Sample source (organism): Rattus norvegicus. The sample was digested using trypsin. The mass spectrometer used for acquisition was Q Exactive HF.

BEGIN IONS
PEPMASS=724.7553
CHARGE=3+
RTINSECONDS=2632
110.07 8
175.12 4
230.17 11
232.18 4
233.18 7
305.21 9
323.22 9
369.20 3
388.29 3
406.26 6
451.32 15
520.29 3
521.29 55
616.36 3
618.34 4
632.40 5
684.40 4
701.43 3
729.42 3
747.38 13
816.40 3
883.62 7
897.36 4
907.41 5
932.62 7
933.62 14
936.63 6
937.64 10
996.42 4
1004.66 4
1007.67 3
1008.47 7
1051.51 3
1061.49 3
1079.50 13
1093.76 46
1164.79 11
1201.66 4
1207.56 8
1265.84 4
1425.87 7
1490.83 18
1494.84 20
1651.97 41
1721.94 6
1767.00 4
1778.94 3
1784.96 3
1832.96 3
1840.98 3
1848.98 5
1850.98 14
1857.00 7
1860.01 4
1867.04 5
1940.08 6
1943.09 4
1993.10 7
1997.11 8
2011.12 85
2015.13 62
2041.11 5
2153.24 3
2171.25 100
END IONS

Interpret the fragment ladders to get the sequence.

Neutral mass 2171.244 Da (precursor m/z 724.7553, 3+).

In the y series, reading runs from the C-terminus and begins at water plus a proton (19.018):
y1 451.32: +432.30 = K(+304.21)
y2 883.62: +432.30 = K(+304.21)
y4 1093.76: +210.14 = a mass that would fit L/I + P
y5 1164.79: +71.03 = A
y6 1265.84: +101.05 = T
y7 1425.87: +160.03 = C(+57.02)
y9 1651.97: +226.10 = a mass that would fit E + P
y10 1767.00: +115.03 = D
Mass difference, last y ion to MH+: 405.25 = T with the terminal +304.21

b ions: N-terminus first, starting mass one proton (1.007):
b1 406.26: +405.25 = T with the terminal +304.21
b2 521.29: +115.03 = D
b3 618.34: +97.05 = P
b4 747.38: +129.04 = E
b5 907.41: +160.03 = C(+57.02)
b6 1008.47: +101.06 = T
b7 1079.50: +71.03 = A
b ion 1721.94: +642.44 = a gap, left open
Step from the final b ion to the whole peptide (MH+ - H2O): 432.30 = K(+304.21)

Putting the steps together: [TMTpro]-TDPEC[Carbamidomethyl]TA<210.14>K[TMTpro]K[TMTpro]. This is not a full sequence.

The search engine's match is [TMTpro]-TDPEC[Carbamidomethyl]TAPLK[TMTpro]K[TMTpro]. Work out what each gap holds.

PL accounts for the 210.14 gap (calc. 210.137).
Peptide mass: 2171.244 Da (calculated).

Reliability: almost certain, 99%
Identified fragments: 305.21 (whole tag); 406.26 (b1); 451.32 (y1); 521.29 (b2); 618.34 (b3); 747.38 (b4); 883.62 (y2); 907.41 (b5); 1008.47 (b6); 1051.51 (a7); 1061.49 (b7-H2O); 1079.50 (b7); 1093.76 (y4); 1164.79 (y5); 1265.84 (y6); 1425.87 (y7); 1651.97 (y9); 1721.94 (b10); 1767.00 (y10)